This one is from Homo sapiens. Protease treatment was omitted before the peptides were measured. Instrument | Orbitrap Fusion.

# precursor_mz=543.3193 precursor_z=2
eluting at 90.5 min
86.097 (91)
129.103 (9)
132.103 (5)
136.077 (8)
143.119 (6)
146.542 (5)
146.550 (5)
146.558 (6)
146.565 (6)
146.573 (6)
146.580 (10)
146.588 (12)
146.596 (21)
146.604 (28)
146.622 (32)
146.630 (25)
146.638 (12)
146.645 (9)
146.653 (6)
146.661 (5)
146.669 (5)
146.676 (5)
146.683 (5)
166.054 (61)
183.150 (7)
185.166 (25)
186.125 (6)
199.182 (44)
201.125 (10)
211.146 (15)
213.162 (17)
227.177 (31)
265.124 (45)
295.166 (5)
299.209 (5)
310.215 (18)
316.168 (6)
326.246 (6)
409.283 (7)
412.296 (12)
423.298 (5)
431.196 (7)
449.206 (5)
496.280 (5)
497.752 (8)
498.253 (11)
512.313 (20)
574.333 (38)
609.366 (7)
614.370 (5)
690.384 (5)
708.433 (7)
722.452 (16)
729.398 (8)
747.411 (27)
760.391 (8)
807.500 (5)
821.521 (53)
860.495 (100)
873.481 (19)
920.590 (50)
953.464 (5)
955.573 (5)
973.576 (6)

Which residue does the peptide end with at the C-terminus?
That is methionine (M).

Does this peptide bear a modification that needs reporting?
The answer is yes: oxidation on M10.

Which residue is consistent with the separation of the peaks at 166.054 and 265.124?
Spacing 99.070 -> valine (V), residue mass 99.068.

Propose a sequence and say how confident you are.
VLLGEPLVVM(ox) (prob. 0.99)

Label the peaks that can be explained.
Imm-L/I 86.097
y1 166.054
internal PL-CO 183.150
a2 185.166
internal LL-CO 199.182
y2-CH4SO 201.125
internal PL 211.146
b2 213.162
internal LL 227.177
y2 265.124
internal PLV 310.215
b3 326.246
internal PLVV 409.283
b5 512.313
y5 574.333
b6 609.366
b7 722.452
y7 760.391
b8 821.521
y8 873.481
b9 920.590

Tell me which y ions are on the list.
y1, y2, y5, y7 and y8.